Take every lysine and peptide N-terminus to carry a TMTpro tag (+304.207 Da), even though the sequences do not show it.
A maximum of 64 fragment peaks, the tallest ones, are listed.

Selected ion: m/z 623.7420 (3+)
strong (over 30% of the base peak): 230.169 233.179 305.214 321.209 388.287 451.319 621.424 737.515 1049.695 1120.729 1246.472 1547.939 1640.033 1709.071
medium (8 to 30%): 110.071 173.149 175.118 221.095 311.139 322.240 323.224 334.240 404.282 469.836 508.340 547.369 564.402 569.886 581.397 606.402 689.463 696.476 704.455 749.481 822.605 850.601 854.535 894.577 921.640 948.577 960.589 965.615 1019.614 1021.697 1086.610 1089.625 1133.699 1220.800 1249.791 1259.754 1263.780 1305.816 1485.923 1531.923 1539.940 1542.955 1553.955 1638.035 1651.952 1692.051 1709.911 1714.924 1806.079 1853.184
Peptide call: KIAQAQGLK
Probability: 99%
PTMs: only the fixed ones
Theoretical neutral mass: 1868.2029 Da
Precursor mass error: +0.7 ppm
Matched intensity: 37%
Backbone bonds with an ion: 8 of 8
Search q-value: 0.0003
Organism: Mus musculus
Measured neutral mass: 1868.204 Da
Stretches of unproven order: none
Peak identities: 305.214 is tag ion, 451.319 is y1, 564.402 is y2, 621.424 is y3, 737.515 is b1, 749.481 is y4, 822.605 is a2, 850.601 is b2, 921.640 is b3, 948.577 is y6, 1019.614 is y7, 1021.697 is a4, 1049.695 is b4, 1120.729 is b5, 1305.816 is b7

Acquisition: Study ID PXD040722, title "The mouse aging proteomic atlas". Sample organism: Mus musculus. Conditions of this sample: strain: C57BL/6J; genotype: wild type; mixed in run: ages 6, 15, 24 and 30 months. Proteolysis was carried out with trypsin. Mass spectrometer used: Orbitrap Fusion Lumos.